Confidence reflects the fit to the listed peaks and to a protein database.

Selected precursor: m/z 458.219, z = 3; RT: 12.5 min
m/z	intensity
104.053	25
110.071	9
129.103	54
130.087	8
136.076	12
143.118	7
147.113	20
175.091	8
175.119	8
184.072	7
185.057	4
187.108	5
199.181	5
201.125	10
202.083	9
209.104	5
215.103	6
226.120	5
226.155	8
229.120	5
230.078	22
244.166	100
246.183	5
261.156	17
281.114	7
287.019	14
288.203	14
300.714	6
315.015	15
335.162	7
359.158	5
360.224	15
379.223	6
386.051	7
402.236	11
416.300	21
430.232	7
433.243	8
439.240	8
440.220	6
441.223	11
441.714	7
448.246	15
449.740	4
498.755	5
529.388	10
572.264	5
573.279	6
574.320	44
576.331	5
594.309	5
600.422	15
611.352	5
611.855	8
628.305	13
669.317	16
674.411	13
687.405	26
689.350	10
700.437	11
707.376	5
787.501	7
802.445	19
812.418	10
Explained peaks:
m/z 175.12: y1
m/z 441.22: y3
m/z 572.26: y4
m/z 669.32: y5
m/z 335.16: y5^2
m/z 226.12: b2-H2O
m/z 104.05: imm M
m/z 110.07: imm H
Candidate peptides:
1) KDITDMPMHER, 90%
Elemental formula: C56H93N17O19S2
Backbone bonds with an ion: 4 of 10
From protein: ABC transporter ATP-binding protein (MMP1168, Q6LY25)
Protein positions: 65-75
Specificity: one end was not made by the enzyme
Order not fixed by the main ion series: K1-M6, H9-E10

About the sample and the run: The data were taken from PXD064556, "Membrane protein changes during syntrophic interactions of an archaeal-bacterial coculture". The study's record names Nitratidesulfovibrio vulgaris str. Hildenborough and Methanococcus maripaludis S2. Cleaved with trypsin. MS2 spectra: HCD, acquired on Orbitrap Exploris 480.